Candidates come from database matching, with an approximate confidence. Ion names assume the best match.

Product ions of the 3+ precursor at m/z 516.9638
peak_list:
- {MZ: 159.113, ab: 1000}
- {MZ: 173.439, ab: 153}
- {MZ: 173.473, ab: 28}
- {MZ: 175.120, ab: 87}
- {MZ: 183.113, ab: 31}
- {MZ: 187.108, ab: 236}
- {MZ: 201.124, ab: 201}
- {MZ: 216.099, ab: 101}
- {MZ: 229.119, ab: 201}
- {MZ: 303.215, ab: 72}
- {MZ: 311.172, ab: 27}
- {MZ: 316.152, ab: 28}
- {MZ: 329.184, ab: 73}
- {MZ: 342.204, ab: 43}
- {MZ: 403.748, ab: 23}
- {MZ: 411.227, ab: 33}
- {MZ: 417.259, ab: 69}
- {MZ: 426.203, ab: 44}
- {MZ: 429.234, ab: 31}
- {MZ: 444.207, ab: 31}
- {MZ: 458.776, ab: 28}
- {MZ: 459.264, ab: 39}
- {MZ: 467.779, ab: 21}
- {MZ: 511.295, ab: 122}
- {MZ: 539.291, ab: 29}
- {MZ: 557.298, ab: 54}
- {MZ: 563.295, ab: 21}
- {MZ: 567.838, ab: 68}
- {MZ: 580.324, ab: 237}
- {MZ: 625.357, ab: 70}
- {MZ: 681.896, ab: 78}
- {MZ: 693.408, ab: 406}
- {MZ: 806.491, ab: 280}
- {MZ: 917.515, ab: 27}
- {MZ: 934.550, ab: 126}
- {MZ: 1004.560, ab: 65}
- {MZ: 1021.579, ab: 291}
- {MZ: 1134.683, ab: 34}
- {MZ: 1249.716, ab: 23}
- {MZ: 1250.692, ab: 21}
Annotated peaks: 175.12 = y1 | 303.22 = y2 | 417.26 = y3 | 580.32 = y4 | 693.41 = y5 | 806.49 = y6 | 403.75 = y6^2+ | 934.55 = y7 | 467.78 = y7^2+ | 1021.58 = y8 | 511.30 = y8^2+ | 567.84 = y9^2+ | 625.36 = y10^2+ | 681.90 = y11^2+ | 187.11 = b2 | 563.30 = y4-17 | 917.52 = y7-17 | 459.26 = y7-17^2+ | 1004.56 = y8-17 | 159.11 = a2 | 183.11 = internal IS-18 | 201.12 = internal IS | 216.10 = internal SQ | 229.12 = internal LD | 311.17 = internal ISQ-18 | 316.15 = internal DIS | 329.18 = internal ISQ | 342.20 = internal LDI | 429.23 = internal LDIS
Possible sequences:
1. SVLDISQILYNKR (99%)
Chemical formula: C69H117N19O21
Theoretical neutral mass: 1547.8671 Da
Error: +1.6 ppm
Intensity explained: 90%
Bonds covered: 11 of 12
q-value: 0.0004
From protein: Uncharacterized protein (HMPREF0397_0016, D5R9Y1)
Residues: 184-196
Organism: Fusobacterium nucleatum
Precursor neutral mass: 1547.870 Da
Residues whose order the peaks leave open: S1-V2

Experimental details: The sample material stems from Fusobacterium nucleatum subsp. nucleatum ATCC 23726. Conditions of this sample: strain: ATCC 23726. The sample was digested using trypsin. Fragmentation: HCD; instrument: Orbitrap Fusion.